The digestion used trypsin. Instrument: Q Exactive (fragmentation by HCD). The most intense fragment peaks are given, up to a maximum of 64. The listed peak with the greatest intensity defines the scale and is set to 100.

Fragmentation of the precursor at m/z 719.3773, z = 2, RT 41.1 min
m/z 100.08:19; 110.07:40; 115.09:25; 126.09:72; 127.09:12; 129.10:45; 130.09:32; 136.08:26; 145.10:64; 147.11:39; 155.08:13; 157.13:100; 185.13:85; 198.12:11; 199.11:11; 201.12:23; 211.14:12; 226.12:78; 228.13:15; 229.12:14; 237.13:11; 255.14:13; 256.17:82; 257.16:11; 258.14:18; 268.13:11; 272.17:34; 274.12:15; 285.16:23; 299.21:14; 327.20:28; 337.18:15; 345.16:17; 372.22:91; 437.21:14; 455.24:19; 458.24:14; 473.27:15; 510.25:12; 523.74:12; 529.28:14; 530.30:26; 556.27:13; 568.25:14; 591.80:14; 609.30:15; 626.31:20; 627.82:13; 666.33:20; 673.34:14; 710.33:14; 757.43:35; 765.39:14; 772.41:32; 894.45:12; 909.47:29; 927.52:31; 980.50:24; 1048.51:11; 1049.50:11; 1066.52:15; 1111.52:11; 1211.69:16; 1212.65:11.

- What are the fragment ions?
    147.11 y1
  372.22 y3
  473.27 y4
  673.34 y6
  772.41 y7
  909.47 y8
  455.24 y8 2+
  591.80 y11 2+
  185.13 b2
  256.17 b3
  327.20 b4
  458.24 b5
  529.28 b6
  666.33 b7
  894.45 b9
  1066.52 b11
  129.10 y1-H2O
  130.09 y1-NH3
  257.16 y2-H2O
  258.14 y2-NH3
  1048.51 b11-H2O
  157.13 a2
  299.21 a4
  198.12 int PQ-CO
  199.11 int TP
  201.12 int VE-CO
  226.12 int PQ
  229.12 int VE
  237.13 int HV
  274.12 int AAM
  345.16 int AAMA
  437.21 int AHVE
  110.07 imm(H)

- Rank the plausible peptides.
  AIAAMAHVEATPQK
Estimated confidence: near certain